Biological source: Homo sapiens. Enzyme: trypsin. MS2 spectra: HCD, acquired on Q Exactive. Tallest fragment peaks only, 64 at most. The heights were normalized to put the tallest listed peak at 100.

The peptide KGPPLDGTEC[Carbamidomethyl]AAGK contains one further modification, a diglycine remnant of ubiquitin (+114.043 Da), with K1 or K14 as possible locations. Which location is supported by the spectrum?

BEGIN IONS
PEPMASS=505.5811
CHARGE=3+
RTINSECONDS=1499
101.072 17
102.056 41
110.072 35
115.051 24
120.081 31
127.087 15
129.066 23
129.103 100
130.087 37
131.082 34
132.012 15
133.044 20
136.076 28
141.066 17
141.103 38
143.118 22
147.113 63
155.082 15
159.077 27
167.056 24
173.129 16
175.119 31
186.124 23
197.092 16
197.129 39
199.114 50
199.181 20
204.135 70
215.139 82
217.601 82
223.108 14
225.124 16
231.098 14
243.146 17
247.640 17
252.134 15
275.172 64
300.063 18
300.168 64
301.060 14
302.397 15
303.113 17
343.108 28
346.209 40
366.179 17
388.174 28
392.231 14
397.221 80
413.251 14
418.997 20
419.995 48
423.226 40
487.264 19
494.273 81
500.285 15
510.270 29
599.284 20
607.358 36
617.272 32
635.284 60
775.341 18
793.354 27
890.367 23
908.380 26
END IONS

Modification site K1, peptide K[GG]GPPLDGTEC[Carbamidomethyl]AAGK. Take y2+ at 204.135, b3+ at 397.221 and b4+ at 494.273: this evidence fits K1 and not K14.

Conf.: 99%
Peak identities:
m/z 129.103: y1-H2O+
m/z 494.273: b4+
m/z 397.221: b3+
m/z 204.135: y2+
m/z 275.172: y3+
m/z 300.168: b2+
m/z 147.113: y1+
m/z 635.284: y6+
m/z 199.114: b3++
m/z 102.056: E immonium
m/z 346.209: y4+
m/z 423.226: int PPLD
m/z 130.087: y1-NH3+
m/z 607.358: b5+
m/z 131.082: int GT-CO
m/z 617.272: y6-H2O+
m/z 388.174: y8-H2O++
m/z 159.077: int GT
m/z 793.354: y8+
m/z 908.380: y9+
m/z 186.124: y2-H2O+
m/z 890.367: y9-H2O+
m/z 129.066: int AG
m/z 133.044: C(cam) immonium
m/z 599.284: y12-H2O++
m/z 775.341: y8-H2O+
m/z 141.066: int GT-H2O
m/z 247.640: b4++
m/z 101.072: int AG-CO
m/z 303.113: int C[Carbamidomethyl]AA
m/z 127.087: int GP-CO
m/z 155.082: int GP
m/z 252.134: int GPP
m/z 231.098: int TE